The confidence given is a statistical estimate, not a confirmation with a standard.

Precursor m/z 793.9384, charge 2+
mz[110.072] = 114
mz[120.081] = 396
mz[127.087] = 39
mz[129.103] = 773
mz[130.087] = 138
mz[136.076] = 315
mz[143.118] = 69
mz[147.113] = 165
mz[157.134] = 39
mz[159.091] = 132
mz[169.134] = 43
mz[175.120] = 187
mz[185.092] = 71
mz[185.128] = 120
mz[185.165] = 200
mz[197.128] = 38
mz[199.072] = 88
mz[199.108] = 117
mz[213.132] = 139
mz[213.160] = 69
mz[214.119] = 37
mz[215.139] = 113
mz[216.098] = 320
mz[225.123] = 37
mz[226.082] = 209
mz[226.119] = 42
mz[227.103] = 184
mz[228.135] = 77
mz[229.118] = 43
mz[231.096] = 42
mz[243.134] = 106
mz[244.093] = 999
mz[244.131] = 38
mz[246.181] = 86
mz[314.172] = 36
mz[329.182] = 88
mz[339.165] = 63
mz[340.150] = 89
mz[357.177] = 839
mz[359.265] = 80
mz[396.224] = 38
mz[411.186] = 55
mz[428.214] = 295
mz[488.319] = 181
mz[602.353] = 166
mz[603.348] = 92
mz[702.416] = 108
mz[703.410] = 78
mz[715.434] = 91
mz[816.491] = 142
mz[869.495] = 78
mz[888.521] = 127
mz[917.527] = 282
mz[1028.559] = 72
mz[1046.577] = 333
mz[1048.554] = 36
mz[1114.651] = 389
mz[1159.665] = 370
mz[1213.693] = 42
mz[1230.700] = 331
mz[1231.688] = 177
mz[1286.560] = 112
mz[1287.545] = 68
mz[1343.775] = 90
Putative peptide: NELALETTLNEIVK (99%)
Chemical formula: C69H119N17O25
Error: +3.7 ppm
Intensity explained: 66%
Backbone bonds with an ion: 11 of 13
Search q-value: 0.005
Observed mass: 1585.862 Da
Residues the ladder does not order: N1-E2, N10-E11
Explained peaks: 129.103 is y1-H2O+, 130.087 is y1-NH3+, 147.113 is y1+, 157.134 is int. LA-CO, 185.128 is int. LA, 185.165 is int. IV-CO, 197.128 is int. TL-H2O, 213.160 is int. IV, 215.139 is int. TL, 216.098 is a2+, 225.123 is int. EL-H2O, 226.082 is b2-H2O+, 228.135 is int. LN, 231.096 is int. ET, 243.134 is int. EL, 244.093 is b2+, 246.181 is y2+, 314.172 is int. ELA, 329.182 is a3+, 339.165 is b3-H2O+, 340.150 is b3-NH3+, 357.177 is b3+, 359.265 is y3+, 411.186 is b4-NH3+, 428.214 is b4+, 602.353 is y5+, 715.434 is y6+, 816.491 is y7+, 917.527 is y8+, 1028.559 is y9-H2O+, 1046.577 is y9+, 1159.665 is y10+, 1230.700 is y11+, 1343.775 is y12+

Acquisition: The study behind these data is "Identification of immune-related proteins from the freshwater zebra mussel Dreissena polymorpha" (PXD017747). Taxonomy: Dreissena polymorpha. Enzymatic digestion was performed using trypsin. Data were collected on Q Exactive HF.